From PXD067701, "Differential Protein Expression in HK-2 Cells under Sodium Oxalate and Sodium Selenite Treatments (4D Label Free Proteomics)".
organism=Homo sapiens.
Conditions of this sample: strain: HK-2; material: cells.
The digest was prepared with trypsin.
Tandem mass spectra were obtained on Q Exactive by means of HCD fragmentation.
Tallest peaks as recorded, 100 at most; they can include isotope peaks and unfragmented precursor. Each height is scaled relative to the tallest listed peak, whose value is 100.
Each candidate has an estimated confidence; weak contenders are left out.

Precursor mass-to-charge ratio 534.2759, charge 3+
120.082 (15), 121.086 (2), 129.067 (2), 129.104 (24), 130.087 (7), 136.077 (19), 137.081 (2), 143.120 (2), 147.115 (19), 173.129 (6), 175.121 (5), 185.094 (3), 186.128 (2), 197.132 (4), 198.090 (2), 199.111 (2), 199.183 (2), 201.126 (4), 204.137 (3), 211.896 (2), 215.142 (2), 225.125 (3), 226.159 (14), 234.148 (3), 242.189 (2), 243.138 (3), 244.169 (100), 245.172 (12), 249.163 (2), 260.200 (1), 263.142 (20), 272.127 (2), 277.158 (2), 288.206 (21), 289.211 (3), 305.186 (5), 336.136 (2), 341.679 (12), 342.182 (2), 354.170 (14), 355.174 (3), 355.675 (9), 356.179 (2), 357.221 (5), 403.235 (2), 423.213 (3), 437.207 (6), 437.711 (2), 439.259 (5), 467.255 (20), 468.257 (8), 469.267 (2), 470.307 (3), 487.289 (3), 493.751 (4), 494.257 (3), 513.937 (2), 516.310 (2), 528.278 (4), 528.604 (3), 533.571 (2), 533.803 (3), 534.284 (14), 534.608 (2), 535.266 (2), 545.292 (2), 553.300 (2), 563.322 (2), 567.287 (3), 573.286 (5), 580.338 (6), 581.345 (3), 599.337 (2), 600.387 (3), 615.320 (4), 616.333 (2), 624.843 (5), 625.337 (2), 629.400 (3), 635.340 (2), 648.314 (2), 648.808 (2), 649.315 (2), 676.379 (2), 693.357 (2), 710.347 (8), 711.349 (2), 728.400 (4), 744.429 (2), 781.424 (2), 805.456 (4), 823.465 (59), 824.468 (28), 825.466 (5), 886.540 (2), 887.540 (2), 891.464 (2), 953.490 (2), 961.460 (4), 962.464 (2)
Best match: DGRPFHYLFYTGK (confidence 0.99)
Modified residues: none
Calculated monoisotopic mass: 1599.7834 Da
Error: +14.0 ppm
Bonds covered: 8 of 12
Taxon: Homo sapiens
Precursor neutral mass: 1599.806 Da
Residues the ladder does not order: D1-F5
Annotation:
immonium F 120.082
immonium F isotope 121.086
y1-H2O 129.104
y1-NH3 130.087
immonium Y 136.077
immonium Y isotope 137.081
y1 147.115
y2 204.137
y3 305.186
b6++ 355.675
b6++ isotope 356.179
b7++ 437.207
b7++ isotope 437.711
b8++ 493.751
b8++ isotope 494.257
p-H2O+++ 528.278
p-NH3+++ 528.604
a5 545.292
b9++ 567.287
b5 573.286
y5 615.320
b6 710.347
b6 isotope 711.349
y6 728.400
y7 891.464